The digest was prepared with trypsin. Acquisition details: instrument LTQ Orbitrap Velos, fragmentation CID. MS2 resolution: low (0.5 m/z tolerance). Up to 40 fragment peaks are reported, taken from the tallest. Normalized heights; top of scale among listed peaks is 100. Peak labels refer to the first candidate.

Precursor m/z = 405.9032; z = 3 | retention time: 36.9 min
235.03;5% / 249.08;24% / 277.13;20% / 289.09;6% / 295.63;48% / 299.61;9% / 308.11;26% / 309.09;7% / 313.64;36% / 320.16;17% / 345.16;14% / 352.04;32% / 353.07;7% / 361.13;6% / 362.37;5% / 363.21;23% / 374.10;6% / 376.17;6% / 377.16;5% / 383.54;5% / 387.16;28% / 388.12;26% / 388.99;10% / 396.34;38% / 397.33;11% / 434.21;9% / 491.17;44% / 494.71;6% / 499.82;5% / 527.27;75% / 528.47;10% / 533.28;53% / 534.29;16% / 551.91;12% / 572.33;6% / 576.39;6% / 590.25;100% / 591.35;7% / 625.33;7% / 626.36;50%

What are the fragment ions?
y3: 289.09
y5: 491.17
y6: 590.25
y6^2+: 295.63
y7^2+: 345.16
b5: 527.27
b6: 626.36
b6^2+: 313.64
b7^2+: 363.21
b10^2+: 499.82
y4-17: 387.16
b5 iso1: 528.47
y6 iso1: 591.35

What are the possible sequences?
KGIDLVVSDAAK [99%]

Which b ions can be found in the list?
b5, b6, b7 and b10.

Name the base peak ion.
The peak at m/z 590.25 comes from y6, that is, the last 6 residues (VSDAAK), charge 1+.

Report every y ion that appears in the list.
y3, y5, y6 and y7.

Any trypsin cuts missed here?
1 in total, after K1.